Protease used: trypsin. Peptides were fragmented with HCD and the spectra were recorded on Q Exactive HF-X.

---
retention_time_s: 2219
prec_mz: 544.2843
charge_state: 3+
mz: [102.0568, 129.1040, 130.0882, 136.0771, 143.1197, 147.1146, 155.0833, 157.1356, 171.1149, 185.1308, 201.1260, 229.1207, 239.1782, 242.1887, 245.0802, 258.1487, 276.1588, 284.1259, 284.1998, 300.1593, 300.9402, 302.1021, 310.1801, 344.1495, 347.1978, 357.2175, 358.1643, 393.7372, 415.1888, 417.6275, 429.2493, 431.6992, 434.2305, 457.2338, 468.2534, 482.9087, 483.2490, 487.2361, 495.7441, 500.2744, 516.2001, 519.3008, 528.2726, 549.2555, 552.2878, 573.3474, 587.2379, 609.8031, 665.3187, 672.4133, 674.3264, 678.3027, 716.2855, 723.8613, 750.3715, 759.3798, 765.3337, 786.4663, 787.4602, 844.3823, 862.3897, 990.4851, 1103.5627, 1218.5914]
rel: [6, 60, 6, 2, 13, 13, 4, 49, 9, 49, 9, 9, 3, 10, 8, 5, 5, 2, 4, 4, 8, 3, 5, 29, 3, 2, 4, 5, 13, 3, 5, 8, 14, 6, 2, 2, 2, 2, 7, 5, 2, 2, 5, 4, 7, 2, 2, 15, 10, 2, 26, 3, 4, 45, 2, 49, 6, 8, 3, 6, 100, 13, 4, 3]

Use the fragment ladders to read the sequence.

With a charge of 3+, the precursor at m/z 544.2843 amounts to 1629.831 Da as a neutral molecule.

y series, C-terminal end first, starting from the mass of water plus a proton (19.018):
y1 147.1146: +128.0968 = K
y2 276.1588: +129.0442 = E
y3 347.1978: +71.0390 = A
y4 434.2305: +87.0327 = S
y5 549.2555: +115.0250 = D
y6 678.3027: +129.0472 = E
y7 765.3337: +87.0310 = S
y8 862.3897: +97.0560 = P
y9 990.4851: +128.0954 = K
y10 1103.5627: +113.0776 = L/I
y11 1218.5914: +115.0287 = D
From the last y ion to the intact peptide (MH+): 412.25 = a gap, not read here

b ions: N-terminus first, starting mass one proton (1.007):
b2 185.1308: +184.1235 = maybe A + L/I; order not shown
b3 284.1998: +99.0690 = V
b5 528.2726: +244.0728 = maybe D + E, or M(+15.99) + P; order not shown

Between the cleavages of b 284.1998 and y 1218.5914, by the precursor mass: 129.05 = E

These steps get as far as [184.1235]VEDLKPSEDSAEK, leaving the gaps open. Mass does not tell L from I, so L stands for either.

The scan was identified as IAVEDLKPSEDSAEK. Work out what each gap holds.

184.1235 Da is IA, whose residues add up to 184.121.
The peptide's calculated mass is 1629.810 Da.

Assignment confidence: 0.99
Fragment annotation: y8 = 862.39, y1-H2O = 129.10, y14++ = 759.38, b2 = 185.13, a2 = 157.14, y13++ = 723.86, internal-VED = 344.15, y12++ = 674.33, y11++ = 609.80, y4 = 434.23, y9 = 990.49, y1 = 147.11, internal-AV-CO = 143.12, internal-AVED = 415.19, internal-LK = 242.19, y12-H2O++ = 665.32, internal-VE-CO = 201.13, internal-AV = 171.11, internal-VE = 229.12, internal-ED = 245.08, y8++ = 431.70, y10++ = 552.29, y9++ = 495.74, internal-VEDL = 457.23, y1-NH3 = 130.09, Imm-E = 102.06, y8-H2O = 844.38, y7 = 765.33, b5 = 528.27, a5 = 500.27, y2-H2O = 258.15, y2 = 276.16, internal-EDL = 358.16, b3 = 284.20, y10 = 1103.56, internal-AVE = 300.16, y5 = 549.26, y3 = 347.20, y6 = 678.30, y11 = 1218.59, internal-PSEDSA = 587.24, internal-PSEDS = 516.20, y14-H2O++ = 750.37, y13+++ = 482.91, y9-NH3++ = 487.24, internal-DLK = 357.22